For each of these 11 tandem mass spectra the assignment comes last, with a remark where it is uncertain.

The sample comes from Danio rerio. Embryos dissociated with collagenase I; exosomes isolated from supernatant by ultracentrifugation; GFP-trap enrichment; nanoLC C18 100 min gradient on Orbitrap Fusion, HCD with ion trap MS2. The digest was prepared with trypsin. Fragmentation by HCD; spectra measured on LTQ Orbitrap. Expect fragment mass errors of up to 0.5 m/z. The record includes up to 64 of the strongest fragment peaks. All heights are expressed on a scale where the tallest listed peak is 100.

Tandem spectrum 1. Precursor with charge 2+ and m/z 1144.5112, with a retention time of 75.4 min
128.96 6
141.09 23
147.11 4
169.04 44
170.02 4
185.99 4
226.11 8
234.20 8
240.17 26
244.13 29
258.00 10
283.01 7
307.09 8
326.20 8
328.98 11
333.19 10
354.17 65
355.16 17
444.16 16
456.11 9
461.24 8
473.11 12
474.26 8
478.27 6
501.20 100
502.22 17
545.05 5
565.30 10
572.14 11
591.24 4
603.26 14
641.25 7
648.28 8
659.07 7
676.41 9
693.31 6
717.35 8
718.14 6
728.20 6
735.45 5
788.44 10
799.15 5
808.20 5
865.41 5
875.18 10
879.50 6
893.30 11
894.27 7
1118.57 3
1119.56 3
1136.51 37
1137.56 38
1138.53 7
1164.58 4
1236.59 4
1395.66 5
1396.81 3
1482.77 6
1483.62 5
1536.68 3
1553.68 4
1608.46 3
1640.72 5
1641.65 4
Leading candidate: (+26.02)-AAANFFSASC(+57.02)VPC(+57.02)ADQSSFPK (90%)
Fragment matches: 141.09: a2, 147.11: y1, 169.04: b2, 226.11: y2-H2O, 240.17: b3, 244.13: y2, 326.20: a4, 354.17: b4, 355.16: b4+i, 461.24: y4-NH3, 473.11: a5, 478.27: y4, 501.20: b5, 502.22: b5+i, 565.30: y5, 648.28: b6, 693.31: y6, 717.35: b7-H2O, 735.45: b7, 788.44: b8-H2O, 865.41: a9, 879.50: y8, 893.30: b9, 894.27: b9+i, 1118.57: y10-H2O, 1119.56: y10-NH3, 1136.51: y10, 1395.66: y12, 1396.81: y12+i, 1536.68: y14-NH3, 1553.68: y14, 1640.72: y15, 1641.65: y15+i

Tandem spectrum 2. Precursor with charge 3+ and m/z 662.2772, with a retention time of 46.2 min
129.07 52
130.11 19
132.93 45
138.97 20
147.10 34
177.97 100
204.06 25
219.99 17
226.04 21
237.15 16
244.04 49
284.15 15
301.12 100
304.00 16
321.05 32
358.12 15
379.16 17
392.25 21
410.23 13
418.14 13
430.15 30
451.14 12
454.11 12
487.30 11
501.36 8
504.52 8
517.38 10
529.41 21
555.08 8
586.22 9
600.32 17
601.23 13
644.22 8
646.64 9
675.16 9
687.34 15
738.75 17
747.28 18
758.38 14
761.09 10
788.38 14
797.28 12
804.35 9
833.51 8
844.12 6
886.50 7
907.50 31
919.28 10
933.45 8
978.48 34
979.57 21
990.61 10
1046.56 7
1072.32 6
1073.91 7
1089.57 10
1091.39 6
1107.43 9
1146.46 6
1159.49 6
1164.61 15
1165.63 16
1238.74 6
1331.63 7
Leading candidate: C(+57.02)C(+57.02)AADDK(+57.02)EAC(+57.02)FAVEGPK (50%); C(+57.02)C(+57.02)AADDKE(+57.02)AC(+57.02)FAVEGPK (20%)
The fragments leave the site open.
Fragment matches for the first candidate: 129.07: y1-H2O, 132.93: a1, 147.10: y1, 226.04: y2-H2O, 244.04: y2, 284.15: y3-NH3, 301.12: y3, 321.05: b2, 392.25: b3, 430.15: y4, 454.11: y8^2, 504.52: b8^2, 529.41: y5, 600.32: y6, 646.64: y11^2, 675.16: b6-H2O, 747.28: y7, 788.38: y14-H2O^2, 797.28: y14^2, 907.50: y8, 978.48: y9, 979.57: y9+i, 1107.43: y10

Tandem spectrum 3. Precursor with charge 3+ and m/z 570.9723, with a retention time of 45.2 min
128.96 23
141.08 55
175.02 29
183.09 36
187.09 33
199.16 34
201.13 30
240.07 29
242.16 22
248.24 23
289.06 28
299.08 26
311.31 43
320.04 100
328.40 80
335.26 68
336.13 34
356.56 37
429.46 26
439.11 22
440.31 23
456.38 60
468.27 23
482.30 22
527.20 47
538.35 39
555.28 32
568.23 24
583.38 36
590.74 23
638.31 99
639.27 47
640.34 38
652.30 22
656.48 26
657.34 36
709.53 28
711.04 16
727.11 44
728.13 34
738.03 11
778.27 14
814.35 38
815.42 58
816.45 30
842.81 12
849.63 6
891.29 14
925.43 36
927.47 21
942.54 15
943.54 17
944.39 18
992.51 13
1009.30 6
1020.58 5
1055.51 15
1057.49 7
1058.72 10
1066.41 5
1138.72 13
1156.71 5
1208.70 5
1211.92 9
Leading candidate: (+57.02)-KAAQVTIQSSGTFSTK (65%); K(+57.02)AAQVTIQSSGTFSTK (5%)
The fragments leave the site open.
Fragment matches for the first candidate: 240.07: b2-NH3, 248.24: y2, 328.40: b3, 335.26: y3, 440.31: b8-H2O^2, 456.38: b4, 482.30: y4, 555.28: b5, 583.38: y5, 656.48: b6, 709.53: y7-H2O, 727.11: y7, 814.35: y8, 942.54: y9, 1055.51: y10, 1156.71: y11

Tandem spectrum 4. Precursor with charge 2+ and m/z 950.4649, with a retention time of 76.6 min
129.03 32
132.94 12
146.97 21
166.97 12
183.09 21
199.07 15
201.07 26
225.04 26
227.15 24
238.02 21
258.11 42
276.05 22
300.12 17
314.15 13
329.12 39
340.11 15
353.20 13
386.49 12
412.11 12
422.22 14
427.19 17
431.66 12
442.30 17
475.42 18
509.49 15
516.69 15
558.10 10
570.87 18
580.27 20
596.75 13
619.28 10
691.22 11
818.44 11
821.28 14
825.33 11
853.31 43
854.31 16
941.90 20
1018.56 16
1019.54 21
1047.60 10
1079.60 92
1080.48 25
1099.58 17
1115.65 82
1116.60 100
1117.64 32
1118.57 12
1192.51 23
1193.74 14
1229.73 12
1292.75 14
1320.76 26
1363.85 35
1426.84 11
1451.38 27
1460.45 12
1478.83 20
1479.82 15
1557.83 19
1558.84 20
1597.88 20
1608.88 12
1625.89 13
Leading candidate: (+42.01)-RFGSEFSPELQASFQK (80%)
Fragment matches: 129.03: y1-H2O, 146.97: y1, 199.07: b1, 258.11: y2-NH3, 329.12: b2-NH3, 422.22: y3, 580.27: y5, 596.75: b10^2, 619.28: b5, 691.22: y6-NH3, 821.28: y7, 825.33: a7, 853.31: b7, 854.31: b7+i, 1047.60: y9, 1079.60: b9, 1080.48: b9+i, 1192.51: b10, 1320.76: b11, 1478.83: b13, 1479.82: b13+i, 1625.89: b14

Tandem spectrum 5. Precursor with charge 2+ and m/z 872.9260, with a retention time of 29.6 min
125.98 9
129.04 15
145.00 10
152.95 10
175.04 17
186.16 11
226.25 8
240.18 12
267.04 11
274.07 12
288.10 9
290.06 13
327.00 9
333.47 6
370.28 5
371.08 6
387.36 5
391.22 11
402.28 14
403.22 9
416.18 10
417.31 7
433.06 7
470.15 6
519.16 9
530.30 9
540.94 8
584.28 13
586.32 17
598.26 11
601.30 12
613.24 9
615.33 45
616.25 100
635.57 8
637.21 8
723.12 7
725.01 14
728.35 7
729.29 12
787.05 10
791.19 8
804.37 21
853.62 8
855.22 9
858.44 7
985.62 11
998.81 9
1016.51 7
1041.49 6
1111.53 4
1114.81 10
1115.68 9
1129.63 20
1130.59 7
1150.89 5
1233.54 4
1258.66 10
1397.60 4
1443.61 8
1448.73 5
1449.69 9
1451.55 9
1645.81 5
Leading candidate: ATEGQGSEQKIPGATN(+0.98)R (99%)
Fragment matches: 145.00: a2, 175.04: y1, 274.07: a3, 290.06: y2, 391.22: y3, 470.15: b5-NH3, 519.16: y5, 598.26: y6-H2O, 601.30: y11^2, 613.24: b7-H2O, 616.25: y6, 728.35: b15^2, 729.29: y7, 787.05: y15^2, 985.62: y9, 1016.51: b10, 1111.53: b11-H2O, 1114.81: y10, 1129.63: b11, 1130.59: b11+i, 1258.66: y12, 1443.61: y14

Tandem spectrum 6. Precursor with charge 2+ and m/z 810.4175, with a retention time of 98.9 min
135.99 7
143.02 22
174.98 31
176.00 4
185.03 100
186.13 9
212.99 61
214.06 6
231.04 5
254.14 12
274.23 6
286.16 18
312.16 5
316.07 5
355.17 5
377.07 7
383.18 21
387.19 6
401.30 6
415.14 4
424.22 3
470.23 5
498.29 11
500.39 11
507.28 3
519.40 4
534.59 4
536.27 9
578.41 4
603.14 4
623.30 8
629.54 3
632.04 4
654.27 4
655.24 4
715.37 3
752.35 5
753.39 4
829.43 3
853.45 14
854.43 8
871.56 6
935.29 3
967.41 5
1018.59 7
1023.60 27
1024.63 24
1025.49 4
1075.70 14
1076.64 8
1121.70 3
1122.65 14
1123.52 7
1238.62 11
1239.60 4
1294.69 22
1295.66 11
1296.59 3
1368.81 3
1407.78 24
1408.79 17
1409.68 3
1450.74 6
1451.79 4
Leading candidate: (+26.02)-SVLGDVGITEVFSDR (90%)
Fragment matches: 174.98: y1, 185.03: a2, 212.99: b2, 355.17: a4, 377.07: y3, 383.18: b4, 470.23: a5, 498.29: b5, 507.28: y4-NH3, 623.30: y5, 654.27: b7, 752.35: y6, 853.45: y7, 854.43: y7+i, 1023.60: y9, 1122.65: y10, 1123.52: y10+i, 1294.69: y12, 1295.66: y12+i, 1407.78: y13, 1408.79: y13+i

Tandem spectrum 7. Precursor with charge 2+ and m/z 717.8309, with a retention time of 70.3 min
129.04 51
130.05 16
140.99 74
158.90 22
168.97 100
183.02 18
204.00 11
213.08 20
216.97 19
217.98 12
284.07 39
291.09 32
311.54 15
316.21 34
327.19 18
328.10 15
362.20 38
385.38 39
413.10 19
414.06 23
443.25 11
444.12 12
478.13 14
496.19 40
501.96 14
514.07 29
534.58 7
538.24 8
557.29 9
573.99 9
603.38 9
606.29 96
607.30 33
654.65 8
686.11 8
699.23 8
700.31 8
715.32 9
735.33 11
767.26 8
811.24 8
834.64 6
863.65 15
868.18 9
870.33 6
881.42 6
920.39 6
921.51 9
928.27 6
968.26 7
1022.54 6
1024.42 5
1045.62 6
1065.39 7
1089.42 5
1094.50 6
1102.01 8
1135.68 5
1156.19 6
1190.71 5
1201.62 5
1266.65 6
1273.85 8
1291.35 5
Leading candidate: (+26.02)-AADETWEPFASGK (90%)
Fragment matches: 129.04: y1-H2O, 140.99: a2, 158.90: immonium W, 168.97: b2, 204.00: y2, 284.07: b3, 291.09: y3, 362.20: y4, 413.10: b4, 496.19: b5-H2O, 514.07: b5, 606.29: y6, 607.30: y6+i, 700.31: b6, 735.33: y7, 811.24: b7-H2O, 921.51: y8, 1022.54: y9, 1266.65: y11

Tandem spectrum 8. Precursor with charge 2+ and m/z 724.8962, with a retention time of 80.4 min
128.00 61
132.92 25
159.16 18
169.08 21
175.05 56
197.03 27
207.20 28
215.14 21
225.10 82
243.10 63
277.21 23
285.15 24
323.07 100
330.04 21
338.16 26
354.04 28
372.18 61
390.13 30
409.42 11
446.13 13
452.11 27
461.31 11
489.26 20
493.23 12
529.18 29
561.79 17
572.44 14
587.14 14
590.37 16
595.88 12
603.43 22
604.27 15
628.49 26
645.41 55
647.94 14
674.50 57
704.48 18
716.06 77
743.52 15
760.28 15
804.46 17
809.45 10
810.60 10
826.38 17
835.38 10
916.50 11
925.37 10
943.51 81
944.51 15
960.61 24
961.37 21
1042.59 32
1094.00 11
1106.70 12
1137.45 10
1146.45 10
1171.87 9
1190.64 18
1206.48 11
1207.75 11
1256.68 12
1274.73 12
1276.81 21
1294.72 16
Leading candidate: (+42.01)-LSFVTVDSNLRR (90%)
Fragment matches: 128.00: a1, 175.05: y1, 215.14: a2, 225.10: b2-H2O, 243.10: b2, 372.18: b3-H2O, 390.13: b3, 461.31: a4, 489.26: b4, 590.37: b5, 645.41: y5, 716.06: parent-H2O^2, 760.28: y6, 804.46: b7, 943.51: y8-NH3, 944.51: y8-NH3+i, 960.61: y8, 1206.48: y10, 1256.68: b11-H2O, 1274.73: b11

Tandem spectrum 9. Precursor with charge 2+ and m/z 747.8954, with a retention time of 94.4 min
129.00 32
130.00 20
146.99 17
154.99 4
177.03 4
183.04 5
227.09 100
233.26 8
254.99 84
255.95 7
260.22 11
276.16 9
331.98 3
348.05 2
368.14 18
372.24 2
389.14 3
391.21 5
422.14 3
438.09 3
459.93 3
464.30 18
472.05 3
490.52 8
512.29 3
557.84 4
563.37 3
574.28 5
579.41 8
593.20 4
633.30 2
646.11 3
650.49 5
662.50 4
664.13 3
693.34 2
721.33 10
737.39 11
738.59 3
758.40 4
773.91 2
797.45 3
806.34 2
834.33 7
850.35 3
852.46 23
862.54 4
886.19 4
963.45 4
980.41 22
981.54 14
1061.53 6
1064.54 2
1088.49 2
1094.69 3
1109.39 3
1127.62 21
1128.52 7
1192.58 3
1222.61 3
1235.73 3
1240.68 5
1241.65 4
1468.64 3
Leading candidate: (+26.02)-DLLFKDSADGFLK (85%)
Fragment matches: 129.00: y1-H2O, 146.99: y1, 227.09: a2, 254.99: b2, 260.22: y2, 368.14: b3, 464.30: y4, 490.52: y9^2, 579.41: y5, 633.30: y6-NH3, 650.49: y6, 737.39: y7, 758.40: b6, 834.33: y8-H2O, 852.46: y8, 963.45: y9-NH3, 980.41: y9, 981.54: y9+i, 1088.49: b10, 1127.62: y10, 1128.52: y10+i, 1222.61: y11-H2O, 1235.73: b11, 1240.68: y11, 1241.65: y11+i

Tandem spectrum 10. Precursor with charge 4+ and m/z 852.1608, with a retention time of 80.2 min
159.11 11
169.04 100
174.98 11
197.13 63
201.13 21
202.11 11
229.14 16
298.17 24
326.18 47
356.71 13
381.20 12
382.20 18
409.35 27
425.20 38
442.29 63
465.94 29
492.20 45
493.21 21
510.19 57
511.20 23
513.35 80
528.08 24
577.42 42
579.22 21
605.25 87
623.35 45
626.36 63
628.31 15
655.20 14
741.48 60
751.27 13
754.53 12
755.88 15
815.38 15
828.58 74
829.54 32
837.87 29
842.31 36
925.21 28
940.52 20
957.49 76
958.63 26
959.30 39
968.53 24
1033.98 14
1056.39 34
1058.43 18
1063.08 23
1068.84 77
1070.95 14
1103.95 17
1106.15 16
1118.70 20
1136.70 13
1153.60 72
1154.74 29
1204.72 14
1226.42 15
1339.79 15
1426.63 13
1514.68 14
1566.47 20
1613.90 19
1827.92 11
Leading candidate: (+26.02)-SGTHTLPVEQGDMQGHFSMSVPVESDIAPVAR (85%)
Fragment matches: 174.98: y1, 229.14: y2-NH3, 381.20: a4, 425.20: y4-NH3, 442.29: y4, 492.20: b5-H2O, 510.19: b5, 511.20: b5+i, 513.35: y5, 577.42: y11^2, 605.25: b6-H2O, 623.35: b6, 626.36: y6, 741.48: y7, 754.53: b14^2, 828.58: y8, 829.54: y8+i, 842.31: b16-H2O^2, 925.21: b17^2, 940.52: y9-NH3, 957.49: y9, 958.63: y9+i, 968.53: b18^2, 1033.98: b19^2, 1056.39: y10, 1058.43: b10-H2O, 1153.60: y11, 1154.74: y11+i, 1339.79: y13

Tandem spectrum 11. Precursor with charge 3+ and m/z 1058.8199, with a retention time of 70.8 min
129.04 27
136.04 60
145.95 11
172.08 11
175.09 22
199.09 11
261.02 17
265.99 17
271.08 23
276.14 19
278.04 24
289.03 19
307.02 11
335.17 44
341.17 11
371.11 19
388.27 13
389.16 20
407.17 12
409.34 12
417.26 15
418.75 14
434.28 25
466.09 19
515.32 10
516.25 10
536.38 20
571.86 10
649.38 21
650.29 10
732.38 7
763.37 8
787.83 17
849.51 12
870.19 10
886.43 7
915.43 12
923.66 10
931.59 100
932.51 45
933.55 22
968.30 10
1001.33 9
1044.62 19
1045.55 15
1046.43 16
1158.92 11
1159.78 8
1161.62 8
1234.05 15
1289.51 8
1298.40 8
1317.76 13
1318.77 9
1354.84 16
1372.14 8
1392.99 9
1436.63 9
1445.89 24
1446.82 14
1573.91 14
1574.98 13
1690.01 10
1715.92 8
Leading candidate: YNGVFQEC(+57.02)C(+57.02)QAEDKGAC(+57.02)LLPK(+57.02)IETMR (70%)
Fragment matches: 136.04: immonium Y, 175.09: y1, 278.04: b2, 335.17: b3, 389.16: y3-H2O, 407.17: y3, 417.26: b4-NH3, 434.28: b4, 536.38: y4, 649.38: y5, 650.29: y5+i, 787.83: y13^2, 923.66: b23^3, 931.59: y7, 932.51: y7+i, 1044.62: y8, 1045.55: y8+i, 1234.05: y20^2, 1317.76: y10, 1318.77: y10+i, 1445.89: y12, 1446.82: y12+i, 1573.91: y13, 1574.98: y13+i